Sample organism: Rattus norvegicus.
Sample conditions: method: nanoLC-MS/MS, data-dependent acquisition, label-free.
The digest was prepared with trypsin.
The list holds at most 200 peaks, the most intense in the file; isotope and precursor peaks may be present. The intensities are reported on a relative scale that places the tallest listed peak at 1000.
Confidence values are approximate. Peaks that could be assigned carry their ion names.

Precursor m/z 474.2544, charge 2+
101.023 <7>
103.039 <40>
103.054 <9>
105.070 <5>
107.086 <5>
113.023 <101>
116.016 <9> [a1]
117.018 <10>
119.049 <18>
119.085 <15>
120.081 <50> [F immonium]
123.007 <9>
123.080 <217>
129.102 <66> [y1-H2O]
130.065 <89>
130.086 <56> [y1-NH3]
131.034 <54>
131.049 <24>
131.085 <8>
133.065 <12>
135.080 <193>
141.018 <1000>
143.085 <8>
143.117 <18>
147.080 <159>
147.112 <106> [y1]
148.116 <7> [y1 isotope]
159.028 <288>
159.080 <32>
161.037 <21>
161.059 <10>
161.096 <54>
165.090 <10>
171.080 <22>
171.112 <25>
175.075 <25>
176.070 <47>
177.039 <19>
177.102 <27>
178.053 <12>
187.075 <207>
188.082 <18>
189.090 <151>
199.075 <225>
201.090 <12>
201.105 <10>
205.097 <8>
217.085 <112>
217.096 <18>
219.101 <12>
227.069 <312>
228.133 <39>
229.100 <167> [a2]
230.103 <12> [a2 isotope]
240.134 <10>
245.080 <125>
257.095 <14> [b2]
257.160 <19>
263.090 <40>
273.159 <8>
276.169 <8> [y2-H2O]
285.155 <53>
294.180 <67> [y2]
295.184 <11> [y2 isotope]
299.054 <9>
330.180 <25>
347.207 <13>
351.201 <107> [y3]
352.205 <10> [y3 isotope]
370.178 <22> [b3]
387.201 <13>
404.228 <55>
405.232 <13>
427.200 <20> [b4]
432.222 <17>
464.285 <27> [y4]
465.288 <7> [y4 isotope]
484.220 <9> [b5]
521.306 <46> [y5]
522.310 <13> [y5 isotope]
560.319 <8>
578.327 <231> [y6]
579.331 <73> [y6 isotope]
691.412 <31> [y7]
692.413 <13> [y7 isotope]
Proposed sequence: C[Pyro-carbamidomethyl]LLGGLGFK [leaning]